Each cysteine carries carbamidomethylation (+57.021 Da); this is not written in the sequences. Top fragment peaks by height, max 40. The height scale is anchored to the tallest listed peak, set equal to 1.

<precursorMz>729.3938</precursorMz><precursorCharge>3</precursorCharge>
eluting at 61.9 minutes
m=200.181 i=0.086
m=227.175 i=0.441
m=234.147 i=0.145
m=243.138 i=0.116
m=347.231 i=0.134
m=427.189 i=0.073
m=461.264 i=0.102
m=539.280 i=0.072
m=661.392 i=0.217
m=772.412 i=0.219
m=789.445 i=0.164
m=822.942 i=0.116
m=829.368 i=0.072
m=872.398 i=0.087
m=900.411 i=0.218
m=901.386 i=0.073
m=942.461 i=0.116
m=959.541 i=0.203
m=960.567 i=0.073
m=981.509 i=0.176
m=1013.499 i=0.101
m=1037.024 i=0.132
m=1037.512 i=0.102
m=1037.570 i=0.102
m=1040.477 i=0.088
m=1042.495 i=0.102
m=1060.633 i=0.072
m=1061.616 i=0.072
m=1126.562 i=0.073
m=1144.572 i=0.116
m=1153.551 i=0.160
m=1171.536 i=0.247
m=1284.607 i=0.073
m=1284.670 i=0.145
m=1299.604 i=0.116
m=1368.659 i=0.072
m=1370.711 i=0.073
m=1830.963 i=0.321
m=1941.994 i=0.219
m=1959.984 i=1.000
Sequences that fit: {"LLEGEEDRIATGIQSINISK": 0.99}
Theoretical neutral mass: 2185.1590 Da | Share of listed intensity explained: 57% | Bond coverage: 11 of 19 | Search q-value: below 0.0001 | Measured neutral mass: 2185.160 Da | Order not fixed by the main ion series: G4-E5, E6-R8, I9-A10, G12-I13, S15-I16, S19-K20
Annotation:
* 234.147 = y(2) +SK
* 347.231 = y(3) +I
* 461.264 = y(4) +N
* 661.392 = y(6) +SI
* 789.445 = y(7) +Q
* 959.541 = y(9) +GI
* 822.942 = y(15) 2+
* 1830.963 = y(17) +GE
* 1959.984 = y(18) +E
* 227.175 = b(2) +LL
* 942.461 = b(8)
* 1126.562 = b(10) +IA
* 772.412 = y(7)-NH3
* 1941.994 = y(18)-H2O
* 1037.512 = b(9)-H2O

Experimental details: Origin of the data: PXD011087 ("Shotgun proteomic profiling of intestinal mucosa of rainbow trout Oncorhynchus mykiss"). The sample was sourced from Oncorhynchus mykiss. Experimental condition: material: posterior intestinal mucosa; treatment: mock exposure (sterile tryptic soya broth); time: 3 days post exposure; extract: FASP tryptic digest. Proteolysis: trypsin. The mass spectrometer used for acquisition was TripleTOF 5600.